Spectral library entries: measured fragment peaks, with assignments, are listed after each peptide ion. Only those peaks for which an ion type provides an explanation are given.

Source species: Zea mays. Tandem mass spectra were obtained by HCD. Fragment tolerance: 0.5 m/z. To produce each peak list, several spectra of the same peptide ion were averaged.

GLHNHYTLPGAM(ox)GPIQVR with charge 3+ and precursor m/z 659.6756
    136.07,0.354 Y immonium
    175.16,0.365 y1
    402.23,0.272 y3
    412.27,0.254 b7 2+
    515.35,0.176 y4
    521.33,1.000 y10 2+
    559.33,0.236 b5
    612.49,0.446 y5
    652.46,0.167 y6-NH3
    669.46,0.879 y6
    670.46,0.278 y6 M+1
    805.41,0.250 b7-H2O
    816.50,0.317 y7
    823.43,0.262 b7
    887.45,0.196 y8
    936.46,0.306 b8
    944.53,0.291 y9
    1041.54,0.287 y10
Match confidence: confident, 99%

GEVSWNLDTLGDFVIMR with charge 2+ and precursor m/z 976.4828
    120.14,0.343 F immonium
    169.08,0.356 b2-H2O
    175.09,0.433 y1
    187.13,0.448 b2
    286.16,0.201 b3
    345.17,0.318 a4
    355.10,0.270 b4-H2O
    373.13,0.188 b4
    419.18,0.234 y3
    665.37,0.464 y5
    763.39,0.277 y6-NH3
    780.35,0.171 y6
    837.39,0.673 y7
    838.46,0.218 y7 M+1
    950.44,0.310 y8
    1033.50,0.199 y9-H2O
    1051.50,0.451 y9
    1052.44,0.268 y9 M+1
    1148.59,0.167 y10-H2O
    1166.53,1.000 y10
    1167.57,0.366 y10 M+1
    1279.62,0.515 y11
    1280.65,0.210 y11 M+1
    1393.72,0.517 y12
    1394.65,0.306 y12 M+1
    1579.83,0.182 y13
Match confidence: confident, 99%

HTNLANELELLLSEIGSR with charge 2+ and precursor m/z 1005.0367
    175.14,0.132 y1
    211.20,0.108 a2
    239.16,0.477 b2
    319.29,0.142 y3
    335.26,0.089 b3-H2O
    353.27,0.140 b3
    432.34,0.157 y4
    438.29,0.123 a4
    466.34,0.218 b4
    509.41,0.074 a5
    519.37,0.092 b5-H2O
    537.34,0.215 b5
    648.45,0.299 y6
    651.37,0.093 b6
    761.55,0.271 y7
    780.43,0.143 b7
    874.62,0.220 y8
    987.70,0.517 y9
    988.72,0.183 y9 M+1
    996.34,1.000 p-H2O 2+
    1022.63,0.144 b9
    1116.73,0.291 y10
    1135.65,0.088 b10
    1229.80,0.325 y11
    1230.85,0.240 y11 M+1
    1248.77,0.090 b11
    1358.84,0.173 y12
    1359.85,0.118 y12 M+1
    1472.91,0.374 y13
    1473.89,0.265 y13 M+1
    1543.94,0.490 y14
    1544.94,0.293 y14 M+1
    1657.10,0.146 y15
    1658.12,0.113 y15 M+1
    1771.03,0.360 y16
    1772.06,0.289 y16 M+1
    1871.99,0.096 y17
    1872.97,0.097 y17 M+1
Match confidence: confident, 99%